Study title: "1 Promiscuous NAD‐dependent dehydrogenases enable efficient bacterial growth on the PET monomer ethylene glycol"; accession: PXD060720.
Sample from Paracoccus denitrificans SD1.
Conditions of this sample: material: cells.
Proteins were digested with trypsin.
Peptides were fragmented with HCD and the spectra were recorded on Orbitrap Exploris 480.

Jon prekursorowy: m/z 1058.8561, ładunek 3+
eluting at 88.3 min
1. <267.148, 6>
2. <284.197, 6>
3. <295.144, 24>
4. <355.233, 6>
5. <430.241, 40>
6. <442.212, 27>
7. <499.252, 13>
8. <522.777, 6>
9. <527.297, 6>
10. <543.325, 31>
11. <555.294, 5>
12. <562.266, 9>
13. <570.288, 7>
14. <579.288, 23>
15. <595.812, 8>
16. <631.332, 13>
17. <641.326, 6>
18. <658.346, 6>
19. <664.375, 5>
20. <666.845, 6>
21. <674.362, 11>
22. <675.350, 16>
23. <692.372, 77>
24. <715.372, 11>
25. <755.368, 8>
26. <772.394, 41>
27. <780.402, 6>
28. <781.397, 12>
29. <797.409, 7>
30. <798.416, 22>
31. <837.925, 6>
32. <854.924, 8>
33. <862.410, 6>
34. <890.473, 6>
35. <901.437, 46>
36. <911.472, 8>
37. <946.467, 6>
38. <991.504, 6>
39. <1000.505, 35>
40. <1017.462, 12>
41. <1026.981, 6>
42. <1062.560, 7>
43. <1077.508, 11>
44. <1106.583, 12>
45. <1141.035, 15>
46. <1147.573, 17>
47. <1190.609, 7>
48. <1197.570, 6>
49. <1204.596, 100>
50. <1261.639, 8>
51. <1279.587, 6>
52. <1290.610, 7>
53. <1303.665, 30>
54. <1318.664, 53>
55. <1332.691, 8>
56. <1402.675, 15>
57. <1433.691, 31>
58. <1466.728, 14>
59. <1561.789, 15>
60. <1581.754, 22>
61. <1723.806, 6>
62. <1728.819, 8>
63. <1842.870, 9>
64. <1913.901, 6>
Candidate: QAHELIPTTAQAANFDYVGFVEGGDLPSAR
Match probability: 99%
Mods: none
Elemental formula: C141H212N38O46
Theoretical neutral mass: 3173.5418 Da
Error: +1.5 ppm
Cleavages seen: 20 of 29
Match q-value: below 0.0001
Source protein: Phosphate acyltransferase (plsX, A1B363)
Protein positions: 213-242
Organism: Paracoccus denitrificans
Measured neutral mass: 3173.546 Da
Identified fragments: y4 430.24, y5 543.33, y6 658.35, y7 715.37, y8 772.39, y9 901.44, y10 1000.51, y11 1147.57, y12 1204.60, y13 1303.67, y14 1466.73, y15 1581.75, y16 1728.82, y17 1842.87, y18 1913.90, b5 579.29, b6 692.37, b8 890.47, b10 1062.56, b11 1190.61, b11++ 595.81, b12++ 631.33, b13 1332.69, b13++ 666.85, b15++ 797.41, b16++ 854.92, y6-NH3 641.33, y8-NH3 755.37, y9-H2O++ 442.21, b5-NH3 562.27, b6-H2O 674.36, b6-NH3 675.35, b10-H2O++ 522.78, a6 664.38, PTTAQ internal 499.25, PTTAQA internal 570.29
Likely interfering peptide: FFFIKDPDGYEIEVLQR (2+), giving b2 295.14, b4 555.29, b6 798.42, y9 1106.58, y11 1318.66, y12 1433.69, y13 1561.79